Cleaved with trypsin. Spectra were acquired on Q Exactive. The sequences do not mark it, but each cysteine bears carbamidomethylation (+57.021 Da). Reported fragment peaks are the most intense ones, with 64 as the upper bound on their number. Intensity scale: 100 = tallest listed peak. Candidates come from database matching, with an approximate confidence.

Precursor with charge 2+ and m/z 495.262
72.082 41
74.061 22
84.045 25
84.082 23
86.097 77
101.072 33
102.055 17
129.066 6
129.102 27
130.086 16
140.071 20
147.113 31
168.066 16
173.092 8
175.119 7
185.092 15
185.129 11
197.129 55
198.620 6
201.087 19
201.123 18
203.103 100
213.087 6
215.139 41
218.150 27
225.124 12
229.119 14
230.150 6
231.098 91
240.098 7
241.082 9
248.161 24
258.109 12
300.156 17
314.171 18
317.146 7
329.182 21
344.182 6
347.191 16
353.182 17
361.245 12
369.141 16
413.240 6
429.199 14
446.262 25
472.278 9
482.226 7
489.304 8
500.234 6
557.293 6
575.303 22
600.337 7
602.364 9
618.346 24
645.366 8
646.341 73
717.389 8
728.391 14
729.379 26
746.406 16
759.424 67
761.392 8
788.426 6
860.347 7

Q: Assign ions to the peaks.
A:
ion	m/z
y1 +K	147.113
y2 +A	218.150
y3 +E	347.191
y4 +V	446.262
y5 +E	575.303
y6 +A	646.341
y7 +I	759.424
b2 +TE	231.098
b3 +I	344.182
y1-H2O	129.102
y1-NH3	130.086
y2-NH3	201.123
y3-H2O	329.182
y5-H2O	557.293
b2-H2O	213.087
a1	74.061
a2	203.103
internal AE-CO	173.092
internal IA	185.129
internal AE	201.087
internal EV	229.119
internal AEV	300.156
internal EIA	314.171
internal IAEV	413.240
internal AEVE	429.199
immonium V	72.082
immonium E-H2O	84.045
immonium K-NH3	84.082
immonium L/I	86.097
immonium E	102.055

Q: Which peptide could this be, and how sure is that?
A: TEIAEVEAK (confident)
Likely interfering peptide: ELQEQLTK (2+, m/z 494.77): y2 248.161, y3 361.245, y4 489.304, b4 500.234, y5 618.346, y6 746.406